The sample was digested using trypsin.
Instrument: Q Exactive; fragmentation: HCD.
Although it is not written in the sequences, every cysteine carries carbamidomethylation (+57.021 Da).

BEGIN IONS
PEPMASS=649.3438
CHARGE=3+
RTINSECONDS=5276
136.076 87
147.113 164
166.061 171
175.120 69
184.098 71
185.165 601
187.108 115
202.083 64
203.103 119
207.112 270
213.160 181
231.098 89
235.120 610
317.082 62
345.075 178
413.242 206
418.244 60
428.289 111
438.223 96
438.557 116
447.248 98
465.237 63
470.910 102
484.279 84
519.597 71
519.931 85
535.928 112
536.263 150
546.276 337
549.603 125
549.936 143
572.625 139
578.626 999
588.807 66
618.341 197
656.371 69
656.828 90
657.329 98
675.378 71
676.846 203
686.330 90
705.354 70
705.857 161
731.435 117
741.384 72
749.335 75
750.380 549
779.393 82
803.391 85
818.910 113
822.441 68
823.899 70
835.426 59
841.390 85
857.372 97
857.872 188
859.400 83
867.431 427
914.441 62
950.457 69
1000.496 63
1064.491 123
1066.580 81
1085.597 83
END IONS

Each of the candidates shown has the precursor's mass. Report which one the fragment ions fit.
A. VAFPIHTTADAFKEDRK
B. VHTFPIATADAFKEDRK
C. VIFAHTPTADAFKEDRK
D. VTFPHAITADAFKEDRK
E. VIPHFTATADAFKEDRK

Answer: E
Counting the matched b and y ions gives 5 for A, 5 for B, 7 for C, 5 for D and 10 for E.

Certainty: almost certain, 99%
Matched peaks:
| m/z | ion |
|---|---|
| 147.113 | y1 |
| 418.244 | y3 |
| 675.378 | y5 |
| 822.441 | y6 |
| 447.248 | y7++ |
| 676.846 | y12++ |
| 750.380 | y13++ |
| 818.910 | y14++ |
| 546.276 | y14+++ |
| 867.431 | y15++ |
| 578.626 | y15+++ |
| 213.160 | b2 |
| 741.384 | y13-H2O++ |
| 185.165 | a2 |